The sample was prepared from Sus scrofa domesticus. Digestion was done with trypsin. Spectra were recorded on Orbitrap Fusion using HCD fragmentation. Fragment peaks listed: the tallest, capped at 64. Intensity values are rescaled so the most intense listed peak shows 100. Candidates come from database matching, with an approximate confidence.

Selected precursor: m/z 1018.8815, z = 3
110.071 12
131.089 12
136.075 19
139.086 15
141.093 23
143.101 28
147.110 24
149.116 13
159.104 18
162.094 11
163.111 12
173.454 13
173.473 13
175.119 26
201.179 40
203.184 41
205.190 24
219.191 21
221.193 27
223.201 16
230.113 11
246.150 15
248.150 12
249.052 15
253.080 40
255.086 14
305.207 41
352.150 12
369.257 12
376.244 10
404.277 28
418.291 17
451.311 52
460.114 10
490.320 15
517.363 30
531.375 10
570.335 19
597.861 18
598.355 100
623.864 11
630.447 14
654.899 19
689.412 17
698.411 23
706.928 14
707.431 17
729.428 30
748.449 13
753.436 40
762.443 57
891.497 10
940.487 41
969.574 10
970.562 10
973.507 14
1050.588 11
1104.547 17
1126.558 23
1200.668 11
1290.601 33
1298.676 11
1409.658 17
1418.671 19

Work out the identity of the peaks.
y1	175.12
y6	729.43
y8	973.51
y9	1104.55
y11	1290.60
y12	1418.67
b1 2+	369.26
b3 2+	490.32
b5 2+	598.36
b6 2+	654.90
b7 2+	698.41
b8 2+	762.44
b7-H2O 2+	689.41
b8-H2O 2+	753.44

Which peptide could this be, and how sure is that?
[iTRAQ8plex]-K[iTRAQ8plex]LETDISQIQGEMEDIIQEAR
Estimated probability: 0.99

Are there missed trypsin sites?
The number of missed sites is 1: after K1.